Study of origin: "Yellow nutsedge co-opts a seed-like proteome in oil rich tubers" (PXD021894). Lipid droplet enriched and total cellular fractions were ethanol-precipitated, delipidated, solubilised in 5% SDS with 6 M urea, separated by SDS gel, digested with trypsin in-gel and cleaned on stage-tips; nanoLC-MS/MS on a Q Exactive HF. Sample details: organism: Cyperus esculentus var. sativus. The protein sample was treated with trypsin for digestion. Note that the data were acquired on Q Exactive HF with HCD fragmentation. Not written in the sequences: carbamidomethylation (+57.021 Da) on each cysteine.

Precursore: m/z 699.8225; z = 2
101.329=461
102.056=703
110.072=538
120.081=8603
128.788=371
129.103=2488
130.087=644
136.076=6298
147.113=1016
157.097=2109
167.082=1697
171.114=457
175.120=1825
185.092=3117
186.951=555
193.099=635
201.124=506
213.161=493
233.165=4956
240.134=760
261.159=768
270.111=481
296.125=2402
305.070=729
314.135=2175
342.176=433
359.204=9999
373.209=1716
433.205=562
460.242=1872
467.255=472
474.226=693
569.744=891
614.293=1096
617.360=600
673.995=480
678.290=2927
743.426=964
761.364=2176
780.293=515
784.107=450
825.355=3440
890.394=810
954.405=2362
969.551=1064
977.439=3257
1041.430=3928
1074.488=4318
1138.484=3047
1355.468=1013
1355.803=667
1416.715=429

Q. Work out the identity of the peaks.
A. 102.056 (imm E), 120.081 (imm F), 157.097 (internal PS-CO), 167.082 (internal PS-H2O), 175.120 (y_1), 185.092 (internal PS), 233.165 (a_2), 261.159 (b_2), 296.125 (internal PSE-H2O), 314.135 (internal PSE), 342.176 (y_3-NH3), 359.204 (y_3), 474.226 (y_4), 569.744 (y_10²⁺), 614.293 (y_6-CH4SO), 678.290 (y_6), 825.355 (y_7), 890.394 (y_8-CH4SO), 954.405 (y_8), 977.439 (y_9-CH4SO), 1041.430 (y_9), 1074.488 (y_10-CH4SO), 1138.484 (y_10)

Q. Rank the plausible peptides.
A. FLPSEFGM(+15.99)DPSR
Estimated probability: 99%

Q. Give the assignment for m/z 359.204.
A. m/z 359.204: y_3, the last 3 residues (PSR), charge 1+.

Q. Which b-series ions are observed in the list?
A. b2.